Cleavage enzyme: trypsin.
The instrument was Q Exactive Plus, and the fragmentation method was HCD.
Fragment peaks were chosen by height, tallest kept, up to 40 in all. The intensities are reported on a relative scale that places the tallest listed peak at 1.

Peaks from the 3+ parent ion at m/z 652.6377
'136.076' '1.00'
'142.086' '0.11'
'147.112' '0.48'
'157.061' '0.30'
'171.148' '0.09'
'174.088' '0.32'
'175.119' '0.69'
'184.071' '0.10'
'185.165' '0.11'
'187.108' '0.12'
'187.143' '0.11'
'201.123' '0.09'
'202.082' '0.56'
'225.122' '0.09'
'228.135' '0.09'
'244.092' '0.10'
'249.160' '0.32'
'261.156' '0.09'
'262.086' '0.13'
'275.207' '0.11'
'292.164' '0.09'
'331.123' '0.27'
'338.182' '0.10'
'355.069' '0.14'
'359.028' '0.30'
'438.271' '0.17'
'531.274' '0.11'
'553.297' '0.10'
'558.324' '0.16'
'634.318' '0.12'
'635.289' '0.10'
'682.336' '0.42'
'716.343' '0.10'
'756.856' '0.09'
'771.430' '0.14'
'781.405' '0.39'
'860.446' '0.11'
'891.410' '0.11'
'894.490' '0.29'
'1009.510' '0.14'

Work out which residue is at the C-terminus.
K (lysine).

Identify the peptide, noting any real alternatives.
NSELNNM(+15.99)QDLVEDYKK
Chance of being right: 99%
Alternatives: n/a

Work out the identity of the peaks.
136.076 is immonium Y | 147.112 is y1 | 174.088 is a2 | 184.071 is b2-H2O | 202.082 is b2 | 228.135 is internal-LN | 244.092 is internal-QD | 262.086 is internal-NM(+15.99) | 275.207 is y2 | 292.164 is internal-YK | 331.123 is b3 | 438.271 is y3 | 553.297 is y4 | 682.336 is y5 | 756.856 is y12²⁺ | 781.405 is y6 | 894.490 is y7 | 1009.510 is y8

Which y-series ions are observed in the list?
y1, y2, y3, y4, y5, y6, y7, y8 and y12.

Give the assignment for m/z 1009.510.
At m/z 1009.510 the ion is y8, which denotes the last 8 residues (DLVEDYKK), charge 1+.

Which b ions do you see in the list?
b2 and b3.